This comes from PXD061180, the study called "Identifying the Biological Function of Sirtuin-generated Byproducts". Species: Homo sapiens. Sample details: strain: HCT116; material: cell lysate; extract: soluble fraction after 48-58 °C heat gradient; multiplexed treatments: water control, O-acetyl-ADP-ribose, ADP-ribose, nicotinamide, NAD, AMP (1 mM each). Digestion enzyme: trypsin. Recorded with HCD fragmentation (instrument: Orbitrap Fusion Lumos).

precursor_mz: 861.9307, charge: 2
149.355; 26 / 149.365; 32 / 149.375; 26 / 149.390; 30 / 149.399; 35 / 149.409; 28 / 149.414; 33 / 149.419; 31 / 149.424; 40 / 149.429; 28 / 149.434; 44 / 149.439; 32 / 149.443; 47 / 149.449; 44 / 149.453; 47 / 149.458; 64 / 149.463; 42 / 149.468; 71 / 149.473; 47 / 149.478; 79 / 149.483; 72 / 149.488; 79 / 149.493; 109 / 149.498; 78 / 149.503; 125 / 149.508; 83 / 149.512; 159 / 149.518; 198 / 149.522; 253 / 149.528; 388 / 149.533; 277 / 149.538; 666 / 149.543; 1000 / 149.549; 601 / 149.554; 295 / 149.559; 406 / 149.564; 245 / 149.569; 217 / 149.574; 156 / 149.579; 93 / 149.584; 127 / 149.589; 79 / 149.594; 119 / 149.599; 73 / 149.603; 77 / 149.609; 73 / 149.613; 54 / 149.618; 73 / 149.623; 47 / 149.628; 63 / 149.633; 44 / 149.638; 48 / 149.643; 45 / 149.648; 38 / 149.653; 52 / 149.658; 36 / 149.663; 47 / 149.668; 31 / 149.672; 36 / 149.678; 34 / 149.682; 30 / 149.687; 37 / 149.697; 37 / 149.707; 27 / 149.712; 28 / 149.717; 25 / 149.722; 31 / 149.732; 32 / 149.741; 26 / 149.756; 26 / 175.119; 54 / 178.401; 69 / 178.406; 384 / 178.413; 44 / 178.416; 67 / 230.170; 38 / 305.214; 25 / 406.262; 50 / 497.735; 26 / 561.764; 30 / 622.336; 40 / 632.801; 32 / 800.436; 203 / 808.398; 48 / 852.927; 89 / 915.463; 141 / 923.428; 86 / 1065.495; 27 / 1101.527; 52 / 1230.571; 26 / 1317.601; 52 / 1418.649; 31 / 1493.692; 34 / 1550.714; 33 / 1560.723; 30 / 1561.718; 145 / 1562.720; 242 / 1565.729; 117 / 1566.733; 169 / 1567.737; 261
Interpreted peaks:
175.119: y1
800.436: y10
915.463: y11
1101.527: y13
1230.571: y14
1317.601: y15
406.262: b1
622.336: b3
808.398: b5
923.428: b6
1065.495: b8
852.927: p-H2O²⁺
305.214: intact tag
Possible sequences:
#1 [+304.2071]-TSEADDAAGAAAAAAR (favoured, 75%)